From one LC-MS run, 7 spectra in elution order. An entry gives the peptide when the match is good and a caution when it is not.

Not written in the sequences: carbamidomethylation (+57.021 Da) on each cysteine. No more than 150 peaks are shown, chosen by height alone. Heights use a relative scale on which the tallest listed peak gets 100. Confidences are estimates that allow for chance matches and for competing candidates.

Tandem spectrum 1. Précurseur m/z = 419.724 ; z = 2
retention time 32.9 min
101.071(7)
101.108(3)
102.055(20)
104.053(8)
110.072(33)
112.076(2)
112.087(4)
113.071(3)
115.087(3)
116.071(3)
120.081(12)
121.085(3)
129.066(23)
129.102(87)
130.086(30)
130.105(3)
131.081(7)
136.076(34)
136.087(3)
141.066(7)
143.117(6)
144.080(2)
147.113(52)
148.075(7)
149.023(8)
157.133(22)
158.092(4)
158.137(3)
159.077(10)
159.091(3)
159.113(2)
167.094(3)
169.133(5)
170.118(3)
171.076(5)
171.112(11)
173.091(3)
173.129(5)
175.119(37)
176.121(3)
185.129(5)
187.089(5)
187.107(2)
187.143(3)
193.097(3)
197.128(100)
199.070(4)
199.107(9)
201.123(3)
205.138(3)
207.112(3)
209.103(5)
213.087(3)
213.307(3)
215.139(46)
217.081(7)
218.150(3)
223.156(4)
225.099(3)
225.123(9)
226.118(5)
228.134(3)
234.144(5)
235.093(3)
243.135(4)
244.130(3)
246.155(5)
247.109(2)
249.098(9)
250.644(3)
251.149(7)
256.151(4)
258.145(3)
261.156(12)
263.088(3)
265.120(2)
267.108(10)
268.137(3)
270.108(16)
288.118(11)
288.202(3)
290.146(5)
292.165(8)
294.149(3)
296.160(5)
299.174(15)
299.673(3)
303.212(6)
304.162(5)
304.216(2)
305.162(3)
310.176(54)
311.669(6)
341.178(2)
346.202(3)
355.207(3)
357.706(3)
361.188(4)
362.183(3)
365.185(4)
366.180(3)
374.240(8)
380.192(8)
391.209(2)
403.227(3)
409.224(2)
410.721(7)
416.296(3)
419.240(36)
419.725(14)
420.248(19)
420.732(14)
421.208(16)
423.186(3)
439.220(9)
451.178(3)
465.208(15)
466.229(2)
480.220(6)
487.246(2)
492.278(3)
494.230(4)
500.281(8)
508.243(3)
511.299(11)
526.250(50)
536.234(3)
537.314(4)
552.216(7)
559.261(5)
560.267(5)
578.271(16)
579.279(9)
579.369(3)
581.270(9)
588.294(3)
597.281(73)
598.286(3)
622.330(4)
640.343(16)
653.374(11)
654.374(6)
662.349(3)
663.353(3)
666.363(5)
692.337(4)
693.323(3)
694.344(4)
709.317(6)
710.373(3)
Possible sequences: {"[Formyl]-AVEHINK": "80%"}
Labelled peaks: 101.108: imm(K), 102.055: imm(E), 110.072: imm(H), 129.102: y1-H2O+, 130.086: y1-NH3+, 130.105: y1-H2O+ 13C, 147.113: y1+, 171.112: a2+, 199.107: b2+, 244.130: y2-NH3+, 256.151: y4++, 261.156: y2+, 311.669: y5-H2O++, 374.240: y3+, 410.721: precursor-H2O++, 419.725: precursor++, 465.208: b4+, 511.299: y4+, 622.330: y5-H2O+, 640.343: y5+, 692.337: b6+

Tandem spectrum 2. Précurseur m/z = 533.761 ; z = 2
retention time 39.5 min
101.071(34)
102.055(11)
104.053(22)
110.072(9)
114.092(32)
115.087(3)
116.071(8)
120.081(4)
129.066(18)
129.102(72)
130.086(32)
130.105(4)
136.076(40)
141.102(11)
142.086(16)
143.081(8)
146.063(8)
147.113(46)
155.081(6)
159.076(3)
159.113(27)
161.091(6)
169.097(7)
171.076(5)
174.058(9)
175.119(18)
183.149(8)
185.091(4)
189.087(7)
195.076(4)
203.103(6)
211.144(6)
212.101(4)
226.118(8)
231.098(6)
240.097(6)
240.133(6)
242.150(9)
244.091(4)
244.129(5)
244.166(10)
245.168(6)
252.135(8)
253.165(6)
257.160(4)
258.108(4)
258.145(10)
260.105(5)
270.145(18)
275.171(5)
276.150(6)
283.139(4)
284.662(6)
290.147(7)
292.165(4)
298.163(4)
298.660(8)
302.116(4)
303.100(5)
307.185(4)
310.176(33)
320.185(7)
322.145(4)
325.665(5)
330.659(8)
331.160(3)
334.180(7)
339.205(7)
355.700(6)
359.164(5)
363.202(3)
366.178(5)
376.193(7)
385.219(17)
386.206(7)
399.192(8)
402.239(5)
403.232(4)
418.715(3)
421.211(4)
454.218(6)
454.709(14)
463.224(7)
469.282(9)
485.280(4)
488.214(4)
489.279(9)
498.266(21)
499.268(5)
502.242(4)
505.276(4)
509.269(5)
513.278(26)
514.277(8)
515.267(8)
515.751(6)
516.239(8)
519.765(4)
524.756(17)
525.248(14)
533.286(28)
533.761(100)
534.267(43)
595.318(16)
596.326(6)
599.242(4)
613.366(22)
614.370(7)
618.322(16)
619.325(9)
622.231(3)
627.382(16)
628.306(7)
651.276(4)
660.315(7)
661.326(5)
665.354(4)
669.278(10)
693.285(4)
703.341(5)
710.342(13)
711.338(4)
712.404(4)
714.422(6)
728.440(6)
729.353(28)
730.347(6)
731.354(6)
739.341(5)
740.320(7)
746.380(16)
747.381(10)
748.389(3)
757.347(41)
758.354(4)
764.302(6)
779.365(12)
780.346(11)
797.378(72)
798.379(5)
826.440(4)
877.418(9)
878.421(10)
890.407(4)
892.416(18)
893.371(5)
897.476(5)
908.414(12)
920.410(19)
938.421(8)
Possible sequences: {"[Formyl]-IQSDREYK": "45%", "[Formyl]-LQSDREYK": "45%"}
Labelled peaks, taking the likeliest candidate: 101.071: imm(Q), 102.055: imm(E), 114.092: a1+, 129.102: y1-H2O+, 130.086: y1-NH3+, 130.105: y1-H2O+ 13C, 136.076: imm(Y), 142.086: b1+, 147.113: y1+, 242.150: a2+, 252.135: b2-H2O+, 270.145: b2+, 292.165: y2-H2O+, 298.163: y4++, 310.176: y2+, 359.164: internal SDR, 399.192: y6++, 421.211: y3-H2O+, 454.218: y7-H2O++, 454.709: y7-NH3++, 463.224: y7++, 524.756: precursor-H2O++, 525.248: precursor-NH3++, 533.761: precursor++, 534.267: precursor++ 13C, 595.318: y4+, 596.326: y4+ 13C, 628.306: b5+, 710.342: y5+, 729.353: a6+, 739.341: b6-H2O+, 740.320: b6-NH3+, 757.347: b6+, 758.354: b6+ 13C, 779.365: y6-H2O+, 780.346: y6-NH3+, 797.378: y6+, 798.379: y6+ 13C, 892.416: a7+, 908.414: y7-NH3+, 920.410: b7+

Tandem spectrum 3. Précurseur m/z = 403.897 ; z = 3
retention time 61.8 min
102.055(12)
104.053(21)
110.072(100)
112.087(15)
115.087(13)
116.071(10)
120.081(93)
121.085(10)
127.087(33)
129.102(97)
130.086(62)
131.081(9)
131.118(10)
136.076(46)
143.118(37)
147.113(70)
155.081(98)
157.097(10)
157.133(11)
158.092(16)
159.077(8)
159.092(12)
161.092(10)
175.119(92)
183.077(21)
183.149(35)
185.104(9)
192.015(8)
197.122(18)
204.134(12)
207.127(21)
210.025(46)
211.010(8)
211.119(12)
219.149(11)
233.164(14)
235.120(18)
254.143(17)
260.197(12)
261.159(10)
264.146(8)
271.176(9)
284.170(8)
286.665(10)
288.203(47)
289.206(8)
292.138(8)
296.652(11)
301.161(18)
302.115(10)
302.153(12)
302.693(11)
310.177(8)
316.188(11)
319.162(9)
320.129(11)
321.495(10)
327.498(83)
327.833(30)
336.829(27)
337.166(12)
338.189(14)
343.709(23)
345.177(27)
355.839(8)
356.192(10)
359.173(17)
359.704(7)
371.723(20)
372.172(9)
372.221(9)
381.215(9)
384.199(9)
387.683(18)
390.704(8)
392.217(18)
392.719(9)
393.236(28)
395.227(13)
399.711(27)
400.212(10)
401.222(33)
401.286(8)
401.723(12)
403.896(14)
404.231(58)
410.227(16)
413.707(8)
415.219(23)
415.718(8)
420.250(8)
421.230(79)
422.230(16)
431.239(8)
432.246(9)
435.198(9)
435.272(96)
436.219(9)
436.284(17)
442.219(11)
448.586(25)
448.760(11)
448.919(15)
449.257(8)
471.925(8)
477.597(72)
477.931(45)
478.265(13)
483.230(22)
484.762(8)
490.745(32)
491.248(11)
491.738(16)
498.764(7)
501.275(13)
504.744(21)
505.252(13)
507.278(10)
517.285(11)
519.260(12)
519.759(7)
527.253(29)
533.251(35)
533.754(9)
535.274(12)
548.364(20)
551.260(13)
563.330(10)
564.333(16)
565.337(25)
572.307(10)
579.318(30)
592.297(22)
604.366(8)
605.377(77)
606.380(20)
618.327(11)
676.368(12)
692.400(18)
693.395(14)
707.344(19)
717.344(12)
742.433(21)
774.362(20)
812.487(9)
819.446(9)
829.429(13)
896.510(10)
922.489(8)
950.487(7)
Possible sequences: {"[Formyl]-RVHPISTMIK": "80%"}
Labelled peaks: 104.053: imm(M), 110.072: imm(H), 112.087: imm(R-NH3), 129.102: y1-H2O+, 130.086: y1-NH3+, 147.113: y1+, 185.104: b1+, 211.119: b3++, 260.197: y2+, 284.170: b2+, 302.115: internal STM-H2O, 316.188: b5++, 320.129: internal STM, 338.189: y6-NH3++, 359.704: b6++, 393.236: a3+, 395.227: y7++, 401.222: b7-H2O++, 401.723: b7-H2O++ 13C, 403.896: precursor+++, 410.227: b7++, 421.230: b3+, 422.230: b3+ 13C, 579.318: y5+, 692.400: y6+, 819.446: b7+, 922.489: a8+, 950.487: b8+

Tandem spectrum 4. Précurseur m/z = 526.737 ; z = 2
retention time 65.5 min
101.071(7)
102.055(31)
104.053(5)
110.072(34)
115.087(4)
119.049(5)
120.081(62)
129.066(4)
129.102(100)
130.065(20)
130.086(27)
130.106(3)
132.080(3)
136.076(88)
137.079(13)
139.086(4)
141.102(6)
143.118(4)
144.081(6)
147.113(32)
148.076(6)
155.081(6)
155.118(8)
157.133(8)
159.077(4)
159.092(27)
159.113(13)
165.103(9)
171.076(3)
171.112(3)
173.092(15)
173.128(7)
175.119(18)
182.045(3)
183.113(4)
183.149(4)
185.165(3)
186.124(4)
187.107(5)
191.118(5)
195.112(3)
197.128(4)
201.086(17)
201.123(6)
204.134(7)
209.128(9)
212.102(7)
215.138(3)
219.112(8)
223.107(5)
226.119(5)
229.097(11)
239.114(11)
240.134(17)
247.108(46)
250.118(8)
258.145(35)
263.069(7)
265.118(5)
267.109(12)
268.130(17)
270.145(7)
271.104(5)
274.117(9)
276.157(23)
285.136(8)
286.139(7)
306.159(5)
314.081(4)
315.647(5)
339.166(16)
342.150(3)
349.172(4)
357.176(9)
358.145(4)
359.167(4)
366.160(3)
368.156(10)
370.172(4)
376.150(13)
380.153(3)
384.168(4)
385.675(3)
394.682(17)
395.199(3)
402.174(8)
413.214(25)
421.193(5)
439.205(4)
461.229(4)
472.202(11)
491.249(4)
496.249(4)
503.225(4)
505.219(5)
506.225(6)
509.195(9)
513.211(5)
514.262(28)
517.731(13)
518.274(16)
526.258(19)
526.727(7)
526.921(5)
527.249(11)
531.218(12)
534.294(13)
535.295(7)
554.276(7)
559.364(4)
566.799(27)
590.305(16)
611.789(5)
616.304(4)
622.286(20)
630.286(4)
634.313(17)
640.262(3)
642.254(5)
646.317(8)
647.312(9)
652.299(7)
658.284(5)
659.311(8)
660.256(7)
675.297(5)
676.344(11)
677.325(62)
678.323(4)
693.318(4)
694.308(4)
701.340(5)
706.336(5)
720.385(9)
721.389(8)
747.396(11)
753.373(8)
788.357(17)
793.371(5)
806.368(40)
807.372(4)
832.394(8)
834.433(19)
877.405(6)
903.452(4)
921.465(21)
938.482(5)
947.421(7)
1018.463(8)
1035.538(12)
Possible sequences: {"[Formyl]-FAEYTHEK": "85%"}
Mods: formylation on the N-terminus; Explained intensity: 52%; Source protein: Ryanodine receptor 1 (Ryr1, E9PZQ0); Species: Mus musculus
Labelled peaks: 102.055: imm(E), 110.072: imm(H), 120.081: imm(F), 129.102: y1-H2O+, 130.086: y1-NH3+, 130.106: y1-H2O+ 13C, 136.076: imm(Y), 137.079: imm(Y) 13C, 147.113: y1+, 148.076: a1+, 173.092: internal AE-CO, 201.086: internal AE, 219.112: a2+, 229.097: b2-H2O+, 239.114: internal TH, 247.108: b2+, 258.145: y2-H2O+, 265.118: internal YT, 267.109: internal HE, 276.157: y2+, 339.166: y5++, 368.156: internal THE, 376.150: b3+, 384.168: internal YTH-H2O, 394.682: y6-H2O++, 402.174: internal YTH, 413.214: y3+, 439.205: y7++, 496.249: y4-H2O+, 514.262: y4+, 517.731: precursor-H2O++, 531.218: internal EYTH, 640.262: b5+, 659.311: y5-H2O+, 677.325: y5+, 678.323: y5+ 13C, 788.357: y6-H2O+, 806.368: y6+, 807.372: y6+ 13C, 877.405: y7+

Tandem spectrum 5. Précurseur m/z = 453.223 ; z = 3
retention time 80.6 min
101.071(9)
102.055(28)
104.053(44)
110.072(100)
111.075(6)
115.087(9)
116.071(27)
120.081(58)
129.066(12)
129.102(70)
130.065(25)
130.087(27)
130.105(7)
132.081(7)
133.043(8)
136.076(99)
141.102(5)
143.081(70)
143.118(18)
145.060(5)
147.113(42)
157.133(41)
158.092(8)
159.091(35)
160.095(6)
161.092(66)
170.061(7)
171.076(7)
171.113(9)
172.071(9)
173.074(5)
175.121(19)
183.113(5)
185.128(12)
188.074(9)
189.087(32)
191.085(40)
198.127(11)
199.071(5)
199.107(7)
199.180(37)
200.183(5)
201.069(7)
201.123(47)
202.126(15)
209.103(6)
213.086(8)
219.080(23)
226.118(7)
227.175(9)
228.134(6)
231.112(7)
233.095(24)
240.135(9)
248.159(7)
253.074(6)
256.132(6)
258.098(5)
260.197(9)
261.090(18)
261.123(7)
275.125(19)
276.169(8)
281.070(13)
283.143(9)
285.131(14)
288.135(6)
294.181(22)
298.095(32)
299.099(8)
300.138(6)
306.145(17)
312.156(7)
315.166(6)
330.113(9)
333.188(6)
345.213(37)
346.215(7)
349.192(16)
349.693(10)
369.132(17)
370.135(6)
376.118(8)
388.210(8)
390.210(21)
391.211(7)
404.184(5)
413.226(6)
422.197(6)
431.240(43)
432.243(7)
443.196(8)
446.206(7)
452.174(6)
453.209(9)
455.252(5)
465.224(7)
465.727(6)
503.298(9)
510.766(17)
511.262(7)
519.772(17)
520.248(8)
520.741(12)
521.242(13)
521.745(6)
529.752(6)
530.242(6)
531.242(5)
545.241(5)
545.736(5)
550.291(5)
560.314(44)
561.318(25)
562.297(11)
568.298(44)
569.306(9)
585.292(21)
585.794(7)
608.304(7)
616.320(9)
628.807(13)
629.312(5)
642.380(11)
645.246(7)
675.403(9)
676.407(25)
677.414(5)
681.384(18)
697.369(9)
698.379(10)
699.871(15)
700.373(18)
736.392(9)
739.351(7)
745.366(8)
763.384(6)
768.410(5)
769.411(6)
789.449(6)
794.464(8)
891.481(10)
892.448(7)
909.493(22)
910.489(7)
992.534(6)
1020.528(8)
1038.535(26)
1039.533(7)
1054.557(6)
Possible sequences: {"TSMES[Formyl]LIHHFK": "90%"}
Mods: formylation on S5; Explained intensity: 36%; Source protein: NADH dehydrogenase [ubiquinone] iron-sulfur protein 2, mitochondrial (Ndufs2, Q91WD5); Species: Mus musculus
Labelled peaks: 102.055: imm(E), 104.053: imm(M), 110.072: imm(H), 111.075: imm(H) 13C, 120.081: imm(F), 129.102: y1-H2O+, 130.087: y1-NH3+, 130.105: y1-H2O+ 13C, 147.113: y1+, 161.092: a2+, 171.076: b2-H2O+, 189.087: b2+, 276.169: y2-H2O+, 294.181: y2+, 376.118: internal MES[Formyl], 388.210: internal IHH, 413.226: y3-H2O+, 431.240: y3+, 432.243: y3+ 13C, 455.252: y7++, 510.766: y8-H2O++, 519.772: y8++, 550.291: y4-H2O+, 568.298: y4+, 569.306: y4+ 13C, 585.292: y9++, 585.794: y9++ 13C, 628.807: y10++, 629.312: y10++ 13C, 681.384: y5+, 794.464: y6+, 891.481: y7-H2O+, 909.493: y7+, 910.489: y7+ 13C, 1020.528: y8-H2O+, 1038.535: y8+, 1039.533: y8+ 13C

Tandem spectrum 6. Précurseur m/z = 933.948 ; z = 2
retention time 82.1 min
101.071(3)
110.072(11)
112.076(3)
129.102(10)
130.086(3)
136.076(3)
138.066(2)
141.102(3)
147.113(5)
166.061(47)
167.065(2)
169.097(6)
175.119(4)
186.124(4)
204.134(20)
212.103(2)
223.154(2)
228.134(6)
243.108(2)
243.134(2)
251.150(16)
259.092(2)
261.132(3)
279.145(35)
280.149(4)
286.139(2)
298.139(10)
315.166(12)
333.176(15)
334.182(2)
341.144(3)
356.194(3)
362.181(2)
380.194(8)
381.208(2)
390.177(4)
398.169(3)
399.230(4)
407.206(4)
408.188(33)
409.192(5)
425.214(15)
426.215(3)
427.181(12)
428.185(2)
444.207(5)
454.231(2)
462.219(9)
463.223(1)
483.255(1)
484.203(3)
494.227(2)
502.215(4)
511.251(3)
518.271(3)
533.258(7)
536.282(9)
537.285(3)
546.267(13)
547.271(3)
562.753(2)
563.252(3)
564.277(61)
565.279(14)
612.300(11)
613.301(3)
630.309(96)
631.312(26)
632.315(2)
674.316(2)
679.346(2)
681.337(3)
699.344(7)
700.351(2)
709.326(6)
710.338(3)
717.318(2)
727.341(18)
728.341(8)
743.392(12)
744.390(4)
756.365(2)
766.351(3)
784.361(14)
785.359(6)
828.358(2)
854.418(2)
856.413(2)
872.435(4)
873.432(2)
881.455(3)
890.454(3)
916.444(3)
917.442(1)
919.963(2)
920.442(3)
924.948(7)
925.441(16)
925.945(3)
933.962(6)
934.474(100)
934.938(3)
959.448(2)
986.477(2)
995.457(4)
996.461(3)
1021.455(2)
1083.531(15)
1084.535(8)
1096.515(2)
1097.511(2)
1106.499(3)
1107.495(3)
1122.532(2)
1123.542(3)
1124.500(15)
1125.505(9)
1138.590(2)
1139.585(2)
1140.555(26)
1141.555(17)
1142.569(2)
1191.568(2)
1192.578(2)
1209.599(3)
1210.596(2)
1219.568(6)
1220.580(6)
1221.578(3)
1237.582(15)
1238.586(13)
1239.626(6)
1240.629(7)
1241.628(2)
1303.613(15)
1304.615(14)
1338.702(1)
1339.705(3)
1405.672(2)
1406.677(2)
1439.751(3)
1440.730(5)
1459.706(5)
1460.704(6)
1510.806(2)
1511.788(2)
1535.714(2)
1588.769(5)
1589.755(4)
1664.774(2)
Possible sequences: {"LKERWGSNELPAEEGK plus an aluminium ion in place of three protons (+23.958 Da), site not determined": "90%"}
Source protein: Sarcoplasmic/endoplasmic reticulum calcium ATPase 2 (Atp2a2, O55143); Species: Mus musculus
Labelled peaks: 129.102: y1-H2O+, 130.086: y1-NH3+, 147.113: y1+, 186.124: y2-H2O+, 204.134: y2+, 298.139: internal PAE, 315.166: y3-H2O+, 333.176: y3+, 334.182: y3+ 13C, 427.181: internal PAEE, 428.185: internal PAEE 13C, 444.207: y4-H2O+, 454.231: internal NELP, 462.219: y4+, 463.223: y4+ 13C, 484.203: internal PAEEG, 533.258: y5+, 562.753: b9++, 612.300: y6-H2O+, 613.301: y6-H2O+ 13C, 630.309: y6+, 631.312: y6+ 13C, 632.315: y6+ 13C2, 743.392: y7+, 744.390: y7+ 13C, 854.418: y8-H2O+, 872.435: y8+, 873.432: y8+ 13C, 924.948: precursor-H2O++, 925.441: precursor-NH3++, 925.945: precursor-NH3++ 13C, 986.477: y9+, 995.457: b8+, 996.461: b8+ 13C, 1096.515: a9+, 1097.511: a9+ 13C, 1106.499: b9-H2O+, 1107.495: b9-H2O+ 13C, 1124.500: b9+, 1125.505: b9+ 13C, 1209.599: a10+, 1210.596: a10+ 13C, 1219.568: b10-H2O+, 1220.580: b10-H2O+ 13C, 1221.578: b10-H2O+ 13C2, 1237.582: b10+, 1238.586: b10+ 13C, 1405.672: b12+, 1406.677: b12+ 13C

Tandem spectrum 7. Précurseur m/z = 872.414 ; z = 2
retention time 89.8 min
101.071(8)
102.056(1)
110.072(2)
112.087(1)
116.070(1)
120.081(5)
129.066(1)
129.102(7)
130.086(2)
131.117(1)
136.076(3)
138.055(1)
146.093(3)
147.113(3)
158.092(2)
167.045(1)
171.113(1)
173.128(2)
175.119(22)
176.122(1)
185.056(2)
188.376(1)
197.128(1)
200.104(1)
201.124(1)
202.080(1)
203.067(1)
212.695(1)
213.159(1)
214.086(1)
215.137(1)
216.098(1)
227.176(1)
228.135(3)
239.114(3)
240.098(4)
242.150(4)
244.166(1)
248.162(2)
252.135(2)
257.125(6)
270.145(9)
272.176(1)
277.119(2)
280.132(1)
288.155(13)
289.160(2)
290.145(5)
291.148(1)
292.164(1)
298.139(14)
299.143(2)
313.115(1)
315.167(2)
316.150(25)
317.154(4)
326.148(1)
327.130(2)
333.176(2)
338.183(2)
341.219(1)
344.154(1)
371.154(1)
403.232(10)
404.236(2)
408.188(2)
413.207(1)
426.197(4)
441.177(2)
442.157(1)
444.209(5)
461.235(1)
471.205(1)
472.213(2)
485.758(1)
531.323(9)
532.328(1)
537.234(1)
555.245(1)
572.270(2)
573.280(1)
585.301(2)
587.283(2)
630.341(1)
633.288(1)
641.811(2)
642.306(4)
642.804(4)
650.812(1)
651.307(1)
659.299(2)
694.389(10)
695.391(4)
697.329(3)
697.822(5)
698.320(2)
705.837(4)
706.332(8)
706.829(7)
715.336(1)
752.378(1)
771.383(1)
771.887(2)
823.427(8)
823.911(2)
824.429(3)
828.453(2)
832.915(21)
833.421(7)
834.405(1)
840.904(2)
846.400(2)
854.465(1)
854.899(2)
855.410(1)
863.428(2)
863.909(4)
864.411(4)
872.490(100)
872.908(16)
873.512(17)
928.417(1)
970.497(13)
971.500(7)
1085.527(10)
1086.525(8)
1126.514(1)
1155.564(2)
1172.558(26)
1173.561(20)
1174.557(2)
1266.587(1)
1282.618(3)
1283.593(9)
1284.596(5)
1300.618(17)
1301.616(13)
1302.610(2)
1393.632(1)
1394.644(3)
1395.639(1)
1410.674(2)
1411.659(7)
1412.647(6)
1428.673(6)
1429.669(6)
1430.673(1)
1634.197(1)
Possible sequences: {"[Formyl]-SSLQQSDFEYKLDR": "75%", "S[Formyl]SLQQSDFEYKLDR": "10%", "SS[Formyl]LQQSDFEYKLDR": "10%"}
Source protein: Nebulin (Neb, A0A571BF58); Species: Mus musculus
Labelled peaks, taking the likeliest candidate: 101.071: imm(Q), 102.056: imm(E), 112.087: imm(R-NH3), 120.081: imm(F), 136.076: imm(Y), 158.092: y1-NH3+, 173.128: internal SL-CO, 175.119: y1+, 176.122: y1+ 13C, 185.056: b2-H2O+, 201.124: internal SL, 203.067: b2+, 216.098: internal QS, 242.150: internal LQ, 257.125: internal QQ, 277.119: internal FE, 288.155: a3+, 289.160: a3+ 13C, 290.145: y2+, 291.148: y2+ 13C, 292.164: internal YK, 298.139: b3-H2O+, 299.143: b3-H2O+ 13C, 316.150: b3+, 317.154: b3+ 13C, 326.148: internal QQS-H2O, 344.154: internal QQS, 403.232: y3+, 404.236: y3+ 13C, 426.197: b4-H2O+, 444.209: b4+, 485.758: y7++, 531.323: y4+, 532.328: y4+ 13C, 555.245: b5-NH3+, 572.270: b5+, 641.811: y10-H2O++, 650.812: y10++, 651.307: y10++ 13C, 659.299: b6+, 694.389: y5+, 695.391: y5+ 13C, 705.837: y11-H2O++, 706.332: y11-NH3++, 706.829: y11-NH3++ 13C, 771.383: y12++, 771.887: y12++ 13C, 823.427: y6+, 824.429: y6+ 13C, 970.497: y7+, 971.500: y7+ 13C, 1085.527: y8+, 1086.525: y8+ 13C, 1172.558: y9+, 1173.561: y9+ 13C, 1174.557: y9+ 13C2, 1283.593: y10-NH3+, 1284.596: y10-NH3+ 13C, 1300.618: y10+, 1301.616: y10+ 13C, 1302.610: y10+ 13C2, 1410.674: y11-H2O+, 1411.659: y11-NH3+, 1428.673: y11+, 1429.669: y11+ 13C, 1430.673: y11+ 13C2

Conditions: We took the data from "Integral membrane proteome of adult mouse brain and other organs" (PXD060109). Sampled organism(s): Mus musculus. Recorded for this sample: genotype: wild type; material: skeletal muscle; extract: integral membrane fraction (carbonate-extracted); time: adult. Proteins were cut into peptides with trypsin.